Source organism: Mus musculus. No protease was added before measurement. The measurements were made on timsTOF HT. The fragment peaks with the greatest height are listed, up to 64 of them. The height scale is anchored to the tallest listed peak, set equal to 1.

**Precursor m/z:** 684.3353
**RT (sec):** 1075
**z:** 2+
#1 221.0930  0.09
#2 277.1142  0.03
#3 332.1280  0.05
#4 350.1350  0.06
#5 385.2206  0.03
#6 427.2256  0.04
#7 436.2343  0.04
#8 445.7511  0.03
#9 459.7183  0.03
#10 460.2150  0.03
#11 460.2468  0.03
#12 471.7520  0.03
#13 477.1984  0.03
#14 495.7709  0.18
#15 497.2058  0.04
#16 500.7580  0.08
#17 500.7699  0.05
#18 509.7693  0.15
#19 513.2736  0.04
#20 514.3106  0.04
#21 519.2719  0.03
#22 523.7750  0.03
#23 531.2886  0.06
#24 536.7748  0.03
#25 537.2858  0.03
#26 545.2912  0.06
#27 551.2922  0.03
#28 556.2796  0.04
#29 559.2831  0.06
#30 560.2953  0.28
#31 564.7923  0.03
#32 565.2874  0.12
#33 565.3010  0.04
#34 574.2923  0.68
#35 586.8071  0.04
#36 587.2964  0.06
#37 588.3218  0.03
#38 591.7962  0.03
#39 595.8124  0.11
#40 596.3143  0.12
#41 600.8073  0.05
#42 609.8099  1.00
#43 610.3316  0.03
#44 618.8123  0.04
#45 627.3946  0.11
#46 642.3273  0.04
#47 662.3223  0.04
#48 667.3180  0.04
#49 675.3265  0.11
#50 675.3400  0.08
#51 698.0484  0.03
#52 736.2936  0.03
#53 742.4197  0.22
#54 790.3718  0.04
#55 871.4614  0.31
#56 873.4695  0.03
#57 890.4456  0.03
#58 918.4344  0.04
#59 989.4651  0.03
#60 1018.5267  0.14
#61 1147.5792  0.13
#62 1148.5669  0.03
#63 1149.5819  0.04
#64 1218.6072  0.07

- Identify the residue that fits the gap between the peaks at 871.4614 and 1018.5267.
  Here the gap is 147.0653, a match for phenylalanine (F) with its residue mass of 147.0684.

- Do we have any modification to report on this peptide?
  No modifications to list.

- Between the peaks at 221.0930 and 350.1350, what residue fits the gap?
  Peak-to-peak difference 129.0420; matches glutamate (E), residue mass 129.0426.

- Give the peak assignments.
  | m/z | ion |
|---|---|
| 221.0930 | y2 +AM |
| 350.1350 | y3 +E |
| 497.2058 | y4 +F |
| 514.3106 | b4 |
| 627.3946 | b5 +I |
| 742.4197 | b6 +D |
| 871.4614 | b7 +E |
| 436.2343 | b7 2+ |
| 1018.5267 | b8 +F |
| 509.7693 | b8 2+ |
| 1147.5792 | b9 +E |
| 574.2923 | b9 2+ |
| 1218.6072 | b10 +A |
| 609.8099 | b10 2+ |
| 332.1280 | y3-H2O |
| 427.2256 | b7-H2O 2+ |
| 500.7699 | b8-H2O 2+ |
| 565.2874 | b9-H2O 2+ |
| 600.8073 | b10-H2O 2+ |
| 675.3265 | precursor-H2O 2+ |
| 385.2206 | internal RID |
| 477.1984 | internal EFEA |
| 513.2736 | internal QRID |

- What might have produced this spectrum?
  TKQRIDEFEAM [0.99]

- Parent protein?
  Ezrin (Ezr, P26040), residues 576 to 586 (other genes whose proteins hold it: 1).

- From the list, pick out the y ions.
  y2, y3 and y4.

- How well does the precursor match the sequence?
  Theoretical m/z 684.3348; mass error +0.7 ppm.

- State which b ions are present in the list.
  b4, b5, b6, b7, b8, b9 and b10.